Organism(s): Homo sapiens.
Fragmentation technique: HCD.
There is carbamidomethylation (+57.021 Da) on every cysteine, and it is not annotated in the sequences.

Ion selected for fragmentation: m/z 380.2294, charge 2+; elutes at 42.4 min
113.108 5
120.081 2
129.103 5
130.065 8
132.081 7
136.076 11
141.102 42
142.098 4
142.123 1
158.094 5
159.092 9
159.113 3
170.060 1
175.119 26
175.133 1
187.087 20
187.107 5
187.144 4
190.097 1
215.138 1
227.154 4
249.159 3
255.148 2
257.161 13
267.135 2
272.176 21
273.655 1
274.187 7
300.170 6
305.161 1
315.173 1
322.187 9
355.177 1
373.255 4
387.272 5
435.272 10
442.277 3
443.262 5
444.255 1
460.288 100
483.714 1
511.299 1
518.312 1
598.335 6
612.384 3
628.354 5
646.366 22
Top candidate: IWSVVR (0.80) / LWSVVR (0.15)
Identified fragments for the first candidate:
mz,ion
158.09,y1-NH3
159.09,W immonium
159.11,SV-CO internal
175.12,y1
187.11,SV internal
257.16,y2-NH3
272.18,a2
274.19,y2
300.17,b2
315.17,y5-NH3^2+
373.26,y3
442.28,y4-H2O
443.26,y4-NH3
460.29,y4
628.35,y5-H2O
646.37,y5